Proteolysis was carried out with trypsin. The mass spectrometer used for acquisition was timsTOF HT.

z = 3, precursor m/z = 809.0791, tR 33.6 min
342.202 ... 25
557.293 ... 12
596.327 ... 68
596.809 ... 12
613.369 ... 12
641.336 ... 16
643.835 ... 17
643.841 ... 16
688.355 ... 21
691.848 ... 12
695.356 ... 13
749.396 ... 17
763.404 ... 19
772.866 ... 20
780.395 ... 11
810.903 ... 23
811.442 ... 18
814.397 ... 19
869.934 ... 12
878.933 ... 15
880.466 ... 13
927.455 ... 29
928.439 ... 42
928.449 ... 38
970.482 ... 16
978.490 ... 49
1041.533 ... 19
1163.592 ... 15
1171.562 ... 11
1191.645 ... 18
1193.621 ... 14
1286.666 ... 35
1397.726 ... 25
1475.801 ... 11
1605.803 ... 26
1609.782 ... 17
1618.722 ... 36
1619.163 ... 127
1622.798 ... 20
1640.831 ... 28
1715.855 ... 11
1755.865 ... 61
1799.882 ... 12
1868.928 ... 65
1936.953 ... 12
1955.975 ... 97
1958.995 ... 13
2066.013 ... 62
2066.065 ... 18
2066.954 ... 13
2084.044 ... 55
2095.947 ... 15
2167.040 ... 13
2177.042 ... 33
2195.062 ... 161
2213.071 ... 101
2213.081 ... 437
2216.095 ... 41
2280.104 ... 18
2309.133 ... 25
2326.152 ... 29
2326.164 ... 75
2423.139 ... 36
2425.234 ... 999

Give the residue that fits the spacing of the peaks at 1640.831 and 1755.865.
The residue mass of aspartate (D) is 115.027, which matches the gap of 115.034.

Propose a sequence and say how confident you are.
* VIEQSIDDKNNKINDEYFIK | 99%

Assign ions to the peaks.
- 814.40: y6
- 928.44: y7
- 1041.53: y8
- 1397.73: y11
- 763.40: y12²⁺
- 1640.83: y13
- 1755.87: y14
- 1868.93: y15
- 1955.98: y16
- 978.49: y16²⁺
- 2084.04: y17
- 2213.07: y18
- 2326.15: y19
- 1163.59: y19²⁺
- 342.20: b3
- 557.29: b5
- 749.40: b13²⁺
- 928.45: b16²⁺
- 1622.80: y13-H2O
- 2066.01: y17-H2O
- 2195.06: y18-H2O
- 2309.13: y19-NH3
- 2425.23: p

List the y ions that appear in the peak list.
y6, y7, y8, y11, y12, y13, y14, y15, y16, y17, y18 and y19.

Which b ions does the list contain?
b3, b5, b13 and b16.

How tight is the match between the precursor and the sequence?
Referenced to the computed m/z of 809.0797, the error is -0.7 ppm.